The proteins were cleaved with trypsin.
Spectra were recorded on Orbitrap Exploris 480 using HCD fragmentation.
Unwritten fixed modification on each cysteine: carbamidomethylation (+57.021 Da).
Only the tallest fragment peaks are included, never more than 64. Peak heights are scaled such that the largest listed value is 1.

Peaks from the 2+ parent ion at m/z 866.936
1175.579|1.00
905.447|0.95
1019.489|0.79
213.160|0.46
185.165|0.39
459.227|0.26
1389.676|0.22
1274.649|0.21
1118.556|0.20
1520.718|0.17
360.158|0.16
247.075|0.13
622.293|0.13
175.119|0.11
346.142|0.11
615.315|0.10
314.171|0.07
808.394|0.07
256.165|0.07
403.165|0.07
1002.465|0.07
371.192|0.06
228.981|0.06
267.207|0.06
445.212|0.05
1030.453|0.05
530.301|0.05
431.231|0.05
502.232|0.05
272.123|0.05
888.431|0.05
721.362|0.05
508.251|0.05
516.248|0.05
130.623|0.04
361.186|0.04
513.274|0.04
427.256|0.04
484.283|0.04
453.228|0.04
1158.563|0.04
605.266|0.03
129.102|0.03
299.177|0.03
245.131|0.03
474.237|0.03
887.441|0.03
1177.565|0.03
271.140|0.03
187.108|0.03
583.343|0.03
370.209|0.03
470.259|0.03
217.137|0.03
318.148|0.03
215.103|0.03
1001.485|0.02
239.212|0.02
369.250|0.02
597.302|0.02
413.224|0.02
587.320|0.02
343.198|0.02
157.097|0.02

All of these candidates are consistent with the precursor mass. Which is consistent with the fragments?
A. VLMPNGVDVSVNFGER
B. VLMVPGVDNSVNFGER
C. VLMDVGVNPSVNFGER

Candidate C. Matches among the b and y ions: 9 for A, 9 for B and 17 for C.

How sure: 0.99
Fragment assignments: 129.102 internal VG-CO; 157.097 internal VG; 175.119 y1; 185.165 a2; 187.108 internal SV; 213.160 b2; 215.103 internal DV; 217.137 internal LM-CO; 245.131 internal LM; 247.075 internal MD; 256.165 internal VGV; 271.140 internal GVN; 272.123 internal DVG; 346.142 internal MDV; 360.158 internal LMD; 361.186 y3; 370.209 internal VGVN; 371.192 internal DVGV; 403.165 internal MDVG; 431.231 a4; 453.228 y8²⁺; 459.227 b4; 508.251 y4; 587.320 a6; 597.302 b6-H2O; 605.266 y5-NH3; 615.315 b6; 622.293 y5; 721.362 y6; 808.394 y7; 887.441 y8-H2O; 905.447 y8; 1001.485 y9-H2O; 1002.465 y9-NH3; 1019.489 y9; 1118.556 y10; 1158.563 y11-NH3; 1175.579 y11; 1274.649 y12; 1389.676 y13; 1520.718 y14